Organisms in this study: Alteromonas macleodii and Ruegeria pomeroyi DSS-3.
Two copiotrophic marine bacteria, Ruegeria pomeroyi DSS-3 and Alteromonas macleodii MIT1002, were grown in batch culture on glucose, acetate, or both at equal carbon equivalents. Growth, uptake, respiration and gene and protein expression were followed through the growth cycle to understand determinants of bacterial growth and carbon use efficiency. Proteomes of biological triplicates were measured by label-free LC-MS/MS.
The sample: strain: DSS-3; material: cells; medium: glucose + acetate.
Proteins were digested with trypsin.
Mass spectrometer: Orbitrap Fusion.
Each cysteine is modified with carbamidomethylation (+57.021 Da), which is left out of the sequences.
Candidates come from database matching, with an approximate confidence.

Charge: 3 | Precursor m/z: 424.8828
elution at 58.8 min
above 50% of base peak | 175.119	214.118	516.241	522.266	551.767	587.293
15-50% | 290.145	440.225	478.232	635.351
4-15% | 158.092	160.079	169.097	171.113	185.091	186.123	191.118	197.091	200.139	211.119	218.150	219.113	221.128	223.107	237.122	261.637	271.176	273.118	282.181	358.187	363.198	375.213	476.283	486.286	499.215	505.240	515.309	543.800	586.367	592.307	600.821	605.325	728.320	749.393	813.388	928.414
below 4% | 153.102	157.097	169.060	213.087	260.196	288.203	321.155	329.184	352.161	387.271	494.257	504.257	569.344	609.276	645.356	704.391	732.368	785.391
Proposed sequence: GLFARPDPEDR (99%)
Modified residues: none; Elemental formula: C55H85N17O18; Precursor mass error: +0.6 ppm; Explained intensity: 37%; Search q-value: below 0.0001; Source protein: Lipoprotein, putative (SPO2166, Q5LRG2); Taxon: Ruegeria pomeroyi; Order not fixed by the main ion series: G1-L2, A4-R5, P6-D7, P8-E9
Interpreted peaks: b2-H2O at 153.102; y1-NH3 at 158.092; b2 at 171.113; y1 at 175.119; y2-NH3 at 273.118; y2 at 290.145; int(FAR) at 375.213; int(ARPD) at 440.225; y8++ at 478.232; y4-NH3 at 499.215; y4 at 516.241; y9++ at 551.767; y6 at 728.320